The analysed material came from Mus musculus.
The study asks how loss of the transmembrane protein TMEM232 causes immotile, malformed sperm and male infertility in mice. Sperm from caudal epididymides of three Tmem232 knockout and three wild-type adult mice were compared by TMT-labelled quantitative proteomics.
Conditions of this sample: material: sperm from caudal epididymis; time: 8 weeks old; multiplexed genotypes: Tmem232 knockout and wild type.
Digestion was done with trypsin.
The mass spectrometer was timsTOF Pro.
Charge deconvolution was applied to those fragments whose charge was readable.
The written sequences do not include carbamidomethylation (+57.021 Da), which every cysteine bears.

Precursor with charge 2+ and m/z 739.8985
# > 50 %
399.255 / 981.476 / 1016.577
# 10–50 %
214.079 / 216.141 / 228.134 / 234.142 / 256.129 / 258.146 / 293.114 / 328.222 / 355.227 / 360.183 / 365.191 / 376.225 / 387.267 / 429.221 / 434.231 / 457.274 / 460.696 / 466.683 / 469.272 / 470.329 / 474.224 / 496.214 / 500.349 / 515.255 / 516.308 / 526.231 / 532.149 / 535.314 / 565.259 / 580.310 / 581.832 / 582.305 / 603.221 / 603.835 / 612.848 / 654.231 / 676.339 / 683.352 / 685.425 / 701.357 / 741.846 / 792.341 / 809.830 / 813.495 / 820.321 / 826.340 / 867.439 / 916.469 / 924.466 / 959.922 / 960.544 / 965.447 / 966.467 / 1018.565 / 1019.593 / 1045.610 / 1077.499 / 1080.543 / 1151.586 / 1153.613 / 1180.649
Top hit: TLLAVGGWTFGTQK
Chance of being right: 99%
Modified residues: none
Source protein: Chitotriosidase-1 (Chit1, Q9D7Q1)
Position in protein: 92-105
Neutral mass: 1477.782 Da
Peak identities: 228.134 internal AVG, 258.146 y2-NH3, 328.222 b3, 376.225 y3, 399.255 b4, 580.310 y5, 867.439 y7, 924.466 y8, 981.476 y9, 1080.543 y10, 1151.586 y11